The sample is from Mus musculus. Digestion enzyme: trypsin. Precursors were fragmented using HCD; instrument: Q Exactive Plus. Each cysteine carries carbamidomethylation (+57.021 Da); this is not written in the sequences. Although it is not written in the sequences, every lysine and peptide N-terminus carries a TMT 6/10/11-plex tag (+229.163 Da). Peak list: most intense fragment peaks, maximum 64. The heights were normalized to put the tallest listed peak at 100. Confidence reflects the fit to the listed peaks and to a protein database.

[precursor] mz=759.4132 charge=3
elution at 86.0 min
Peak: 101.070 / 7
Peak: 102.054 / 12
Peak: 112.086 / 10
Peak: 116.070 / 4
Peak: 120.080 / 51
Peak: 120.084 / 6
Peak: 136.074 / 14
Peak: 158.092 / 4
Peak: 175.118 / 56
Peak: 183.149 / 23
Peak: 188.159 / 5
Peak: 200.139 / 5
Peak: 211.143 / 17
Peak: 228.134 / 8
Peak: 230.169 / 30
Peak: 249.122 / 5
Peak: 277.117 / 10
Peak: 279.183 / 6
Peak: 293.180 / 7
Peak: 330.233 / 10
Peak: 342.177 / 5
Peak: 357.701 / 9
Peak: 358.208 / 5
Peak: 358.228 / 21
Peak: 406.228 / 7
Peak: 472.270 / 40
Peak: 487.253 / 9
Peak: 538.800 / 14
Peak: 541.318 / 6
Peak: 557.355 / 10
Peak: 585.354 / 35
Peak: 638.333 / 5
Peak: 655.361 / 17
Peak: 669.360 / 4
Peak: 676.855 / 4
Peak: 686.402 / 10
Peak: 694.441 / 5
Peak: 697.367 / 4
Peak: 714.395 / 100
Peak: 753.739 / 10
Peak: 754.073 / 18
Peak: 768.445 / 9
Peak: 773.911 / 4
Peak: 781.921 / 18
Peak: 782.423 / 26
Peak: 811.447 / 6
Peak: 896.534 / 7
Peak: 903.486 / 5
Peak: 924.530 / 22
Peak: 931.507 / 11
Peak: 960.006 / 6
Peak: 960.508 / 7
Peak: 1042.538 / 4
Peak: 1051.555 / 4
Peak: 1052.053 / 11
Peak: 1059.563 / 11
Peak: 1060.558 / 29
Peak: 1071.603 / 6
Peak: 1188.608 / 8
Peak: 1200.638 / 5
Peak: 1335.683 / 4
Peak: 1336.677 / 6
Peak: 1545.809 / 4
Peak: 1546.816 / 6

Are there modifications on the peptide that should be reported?
No modification to report.

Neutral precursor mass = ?
2275.218 Da. Working: subtract the proton mass 1.00728 from the m/z, then multiply by 3.

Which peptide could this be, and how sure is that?
1. QNLEPLFEQYINNLRR, 0.99

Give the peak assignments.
[(101.070, "imm(Q)"), (102.054, "imm(E)"), (112.086, "imm(R-NH3)"), (120.080, "imm(F)"), (136.074, "imm(Y)"), (158.092, "y1-NH3+"), (175.118, "y1+"), (183.149, "PL-CO internal"), (200.139, "NL-CO internal"), (211.143, "PL internal"), (228.134, "NL internal"), (230.169, "tag ion"), (249.122, "FE-CO internal"), (277.117, "FE internal"), (330.233, "a1+"), (342.177, "INN internal"), (358.208, "PLF internal"), (358.228, "b1+"), (472.270, "b2+"), (487.253, "EPLF internal"), (538.800, "y8++"), (541.318, "y4-NH3+"), (557.355, "a3+"), (585.354, "b3+"), (655.361, "y5-NH3+"), (676.855, "y10++"), (686.402, "a4+"), (697.367, "b4-NH3+"), (714.395, "b4+"), (753.739, "p-NH3+++"), (754.073, "p-NH3+++ iso1"), (768.445, "y6-NH3+"), (781.921, "y12++"), (782.423, "y12++ iso1"), (811.447, "b5+"), (896.534, "a6+"), (924.530, "b6+"), (931.507, "y7-NH3+"), (960.006, "y15++"), (960.508, "y15++ iso1"), (1051.555, "b15++"), (1052.053, "b15++ iso1"), (1059.563, "y8-NH3+"), (1071.603, "b7+"), (1188.608, "y9-NH3+"), (1200.638, "b8+"), (1335.683, "y10-NH3+"), (1336.677, "y10-NH3+ iso1"), (1545.809, "y12-NH3+"), (1546.816, "y12-NH3+ iso1")]

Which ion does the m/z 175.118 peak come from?
At m/z 175.118 the ion is y1+, which denotes the last residue (R), charge 1+.

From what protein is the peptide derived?
Keratin, type II cytoskeletal 5 (KRT5, P13647, Homo sapiens), residues 213 to 228 (other genes whose proteins hold it: 2).

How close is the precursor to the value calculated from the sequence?
Theoretical m/z 759.4165; mass error -4.3 ppm.